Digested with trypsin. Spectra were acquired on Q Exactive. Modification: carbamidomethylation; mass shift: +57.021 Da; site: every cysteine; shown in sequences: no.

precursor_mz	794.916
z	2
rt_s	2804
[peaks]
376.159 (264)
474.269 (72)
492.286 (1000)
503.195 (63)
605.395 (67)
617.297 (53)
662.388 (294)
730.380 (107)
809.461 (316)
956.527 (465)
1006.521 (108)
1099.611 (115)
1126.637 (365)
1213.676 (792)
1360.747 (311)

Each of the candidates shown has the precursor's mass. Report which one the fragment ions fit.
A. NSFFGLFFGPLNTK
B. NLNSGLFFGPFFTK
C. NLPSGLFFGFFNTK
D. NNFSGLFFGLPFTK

Candidate D. Counting the matched b and y ions gives 0 for A, 0 for B, 0 for C and 8 for D.

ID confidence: 0.99
Fragment annotation: b(3)+ (376.159) | y(4)-H2O+ (474.269) | y(4)+ (492.286) | b(5)-NH3+ (503.195) | y(6)+ (662.388) | y(7)+ (809.461) | y(8)+ (956.527) | y(10)+ (1126.637) | y(11)+ (1213.676) | y(12)+ (1360.747)